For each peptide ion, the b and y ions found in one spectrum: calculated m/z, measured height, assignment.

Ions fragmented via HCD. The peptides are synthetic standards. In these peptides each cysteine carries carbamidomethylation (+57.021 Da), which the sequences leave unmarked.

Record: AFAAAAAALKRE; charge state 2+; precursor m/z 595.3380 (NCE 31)
148.060 : 100 y1
219.113 : 50 b2
290.150 : 59 b3
304.162 : 22 y2
361.187 : 28 b4
432.224 : 29 b5
443.761 : 57 b10++
450.767 : 44 y9++
486.285 : 67 y10++
503.261 : 16 b6
521.811 : 11 b11++
559.819 : 29 y11++
616.378 : 34 y5
645.336 : 14 b8
687.415 : 56 y6
758.452 : 91 y7
829.489 : 60 y8
886.515 : 51 b10
900.526 : 58 y9
971.563 : 44 y10

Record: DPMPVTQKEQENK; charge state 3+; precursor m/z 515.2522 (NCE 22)
213.087 : 9 b2
261.156 : 2 y2
344.127 : 9 b3
502.754 : 3 y8++
552.288 : 2 y9++
600.815 : 100 y10++
642.300 : 1 b11++
647.299 : 1 y5
666.335 : 24 y11++

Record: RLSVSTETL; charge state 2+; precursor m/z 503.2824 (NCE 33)
132.102 : 39 y1
233.150 : 46 y2
270.192 : 2 b2
357.224 : 6 b3
437.735 : 4 b8++
456.293 : 26 b4
543.325 : 15 b5
644.373 : 21 b6
773.415 : 100 b7
874.463 : 30 b8

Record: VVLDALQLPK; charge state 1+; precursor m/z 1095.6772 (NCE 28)
199.144 : 4 b2
244.166 : 19 y2
312.228 : 5 b3
357.250 : 13 y3
427.255 : 11 b4
485.308 : 22 y4
498.292 : 39 b5
598.392 : 11 y5
611.376 : 62 b6
669.429 : 31 y6
739.435 : 100 b7
784.456 : 8 y7
852.519 : 94 b8
897.540 : 9 y8

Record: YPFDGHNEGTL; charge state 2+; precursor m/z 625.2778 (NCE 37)
132.102 : 100 y1
233.150 : 61 y2
261.123 : 75 b2
359.153 : 10 b6++
416.175 : 33 b7++
480.696 : 25 b8++
509.207 : 25 b9++
523.219 : 8 b4
543.746 : 30 y10++
670.315 : 21 y6
717.299 : 46 b6
727.337 : 34 y7
831.342 : 25 b7
842.364 : 48 y8
960.385 : 11 b8
989.432 : 80 y9
1017.406 : 21 b9
1086.485 : 40 y10

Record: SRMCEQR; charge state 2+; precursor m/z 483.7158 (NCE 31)
175.119 : 56 y1
244.140 : 11 b2
303.178 : 100 y2
332.631 : 5 b5++
362.149 : 5 y5++
375.181 : 8 b3
432.220 : 9 y3
440.200 : 4 y6++
535.212 : 15 b4
592.251 : 26 y4
664.254 : 86 b5
723.291 : 56 y5
792.313 : 30 b6

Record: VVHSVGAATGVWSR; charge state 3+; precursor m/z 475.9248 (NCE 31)
175.119 : 16 y1
199.144 : 3 b2
224.619 : 5 y3++
262.151 : 17 y2
274.153 : 5 y4++
325.685 : 2 b7++
336.203 : 12 b3
353.188 : 5 y6++
361.203 : 2 b8++
411.727 : 3 b9++
423.235 : 8 b4
448.230 : 100 y3
522.303 : 6 b5
547.299 : 24 y4
579.325 : 12 b6
604.320 : 64 y5
650.362 : 31 b7
705.368 : 23 y6
721.399 : 18 b8
776.405 : 3 y7
822.447 : 1 b9
879.468 : 5 b10

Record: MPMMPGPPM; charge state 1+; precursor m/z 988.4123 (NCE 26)
229.101 : 2 b2
344.164 : 38 y3
360.141 : 10 b3
401.185 : 5 y4
491.181 : 8 b4
498.238 : 100 y5
588.234 : 3 b5
629.279 : 11 y6
645.256 : 10 b6
742.308 : 4 b7
857.372 : 4 y8

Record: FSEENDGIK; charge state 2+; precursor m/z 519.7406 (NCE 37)
147.113 : 34 y1
235.108 : 23 b2
260.197 : 8 y2
317.218 : 72 y3
432.245 : 22 y4
546.288 : 33 y5
675.331 : 46 y6
804.373 : 50 y7
891.405 : 100 y8

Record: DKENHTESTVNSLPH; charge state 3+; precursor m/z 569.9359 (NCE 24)
156.077 : 31 y1
244.129 : 7 b2
253.130 : 100 y2
284.148 : 7 y5++
312.640 : 6 b5++
333.682 : 7 y6++
363.164 : 15 b6++
366.214 : 5 y3
373.172 : 3 b3
384.206 : 2 y7++
427.686 : 29 b7++
453.246 : 17 y4
471.202 : 13 b8++
521.725 : 33 b9++
542.767 : 8 y10++
567.289 : 79 y5
571.260 : 53 b10++
611.297 : 2 y11++
624.274 : 12 b5
628.281 : 22 b11++
666.357 : 23 y6
668.318 : 6 y12++
671.797 : 28 b12++
725.321 : 2 b6
728.339 : 17 b13++
732.839 : 18 y13++
767.405 : 8 y7
776.866 : 5 b14++
854.437 : 16 y8
941.396 : 3 b8
983.479 : 9 y9
1042.444 : 6 b9
1141.512 : 2 b10